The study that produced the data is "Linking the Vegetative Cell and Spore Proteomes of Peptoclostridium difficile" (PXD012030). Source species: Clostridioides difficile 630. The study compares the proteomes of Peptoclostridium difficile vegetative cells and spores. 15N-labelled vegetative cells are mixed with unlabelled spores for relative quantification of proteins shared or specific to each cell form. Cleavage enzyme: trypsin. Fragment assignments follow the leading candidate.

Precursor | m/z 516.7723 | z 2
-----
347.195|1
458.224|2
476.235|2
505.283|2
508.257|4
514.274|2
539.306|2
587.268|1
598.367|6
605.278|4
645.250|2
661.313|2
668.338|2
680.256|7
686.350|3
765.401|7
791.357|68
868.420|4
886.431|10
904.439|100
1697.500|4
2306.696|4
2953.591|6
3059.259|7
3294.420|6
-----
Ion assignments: 347.195 (y3) | 458.224 (y4-H2O) | 476.235 (y4) | 508.257 (p-NH3++) | 587.268 (y5-H2O) | 605.278 (y5) | 668.338 (b5-H2O) | 686.350 (b5) | 791.357 (y6) | 868.420 (b7-H2O) | 886.431 (b7) | 904.439 (y7)
Proposed peptides:
1) KLWEEAEK (secure)
Formula: C47H73N11O15; Calculated monoisotopic mass: 1031.5288 Da; Precursor mass error: +1.2 ppm; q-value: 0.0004; Protein's organism: Clostridioides difficile; Precursor neutral mass: 1031.530 Da; Order not fixed by the main ion series: A6-E7